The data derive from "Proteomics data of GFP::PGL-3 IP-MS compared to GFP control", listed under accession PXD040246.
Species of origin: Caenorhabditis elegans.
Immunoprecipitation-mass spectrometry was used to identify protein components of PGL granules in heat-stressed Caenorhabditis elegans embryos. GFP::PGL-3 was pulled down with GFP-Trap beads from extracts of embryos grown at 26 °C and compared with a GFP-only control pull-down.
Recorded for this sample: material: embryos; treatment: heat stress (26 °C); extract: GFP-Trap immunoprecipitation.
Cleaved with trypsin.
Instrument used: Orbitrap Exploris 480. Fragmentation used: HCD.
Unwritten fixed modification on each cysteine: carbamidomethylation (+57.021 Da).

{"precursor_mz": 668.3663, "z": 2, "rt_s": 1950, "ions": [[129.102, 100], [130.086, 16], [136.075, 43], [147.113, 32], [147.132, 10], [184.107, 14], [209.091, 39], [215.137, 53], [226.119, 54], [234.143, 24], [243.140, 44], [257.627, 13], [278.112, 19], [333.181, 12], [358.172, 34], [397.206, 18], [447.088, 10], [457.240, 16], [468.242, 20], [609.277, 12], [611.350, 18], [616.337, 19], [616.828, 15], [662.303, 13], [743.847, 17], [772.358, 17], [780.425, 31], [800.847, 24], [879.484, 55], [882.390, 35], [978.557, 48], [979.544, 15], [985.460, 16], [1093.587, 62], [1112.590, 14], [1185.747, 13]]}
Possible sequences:
* NKDVVAQLAYSK (near certain, 99%)
Molecular formula: C59H98N16O19 | Monoisotopic mass: 1334.7194 Da | Intensity explained: 57% | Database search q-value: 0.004 | Taxon: Caenorhabditis elegans | Observed mass: 1334.718 Da | Cleavage: one end was not made by the enzyme | Order taken from the database: A6-L8
Peak annotations:
147.113: y1
234.143: y2
397.206: y3
468.242: y4
780.425: y7
879.484: y8
978.557: y9
1093.587: y10
611.350: y11^2+
358.172: b3
457.240: b4
129.102: y1-18
130.086: y1-17
226.119: b2-17
136.075: imm Y